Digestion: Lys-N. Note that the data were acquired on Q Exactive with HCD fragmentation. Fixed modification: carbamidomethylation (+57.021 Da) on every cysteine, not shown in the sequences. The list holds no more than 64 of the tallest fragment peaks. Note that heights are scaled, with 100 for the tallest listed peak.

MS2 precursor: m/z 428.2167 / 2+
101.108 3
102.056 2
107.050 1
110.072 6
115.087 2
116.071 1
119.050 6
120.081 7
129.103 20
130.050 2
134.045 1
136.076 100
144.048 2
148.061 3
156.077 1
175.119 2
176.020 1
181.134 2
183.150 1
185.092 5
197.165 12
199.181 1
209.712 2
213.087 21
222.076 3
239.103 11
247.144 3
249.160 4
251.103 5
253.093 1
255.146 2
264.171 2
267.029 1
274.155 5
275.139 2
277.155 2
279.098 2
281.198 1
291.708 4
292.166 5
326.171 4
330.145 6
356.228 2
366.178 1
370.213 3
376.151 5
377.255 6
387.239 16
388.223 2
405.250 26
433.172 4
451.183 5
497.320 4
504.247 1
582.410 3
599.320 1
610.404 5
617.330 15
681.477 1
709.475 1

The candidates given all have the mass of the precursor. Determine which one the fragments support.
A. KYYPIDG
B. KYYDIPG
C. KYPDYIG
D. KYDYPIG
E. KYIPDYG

KYIPDYG, choice E.

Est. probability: 95%
Peak assignments: 239.103 -> y2+, 451.183 -> y4+, 292.166 -> b2+, 405.250 -> b3+, 617.330 -> b5+, 433.172 -> y4-H2O+, 274.155 -> b2-H2O+, 275.139 -> b2-NH3+, 387.239 -> b3-H2O+, 388.223 -> b3-NH3+, 599.320 -> b5-H2O+, 101.108 -> a1+, 264.171 -> a2+, 377.255 -> a3+, 185.092 -> PD-CO internal, 213.087 -> PD internal, 249.160 -> YI-CO internal, 251.103 -> DY-CO internal, 277.155 -> YI internal, 279.098 -> DY internal, 326.171 -> IPD internal, 376.151 -> PDY internal, 136.076 -> Y immonium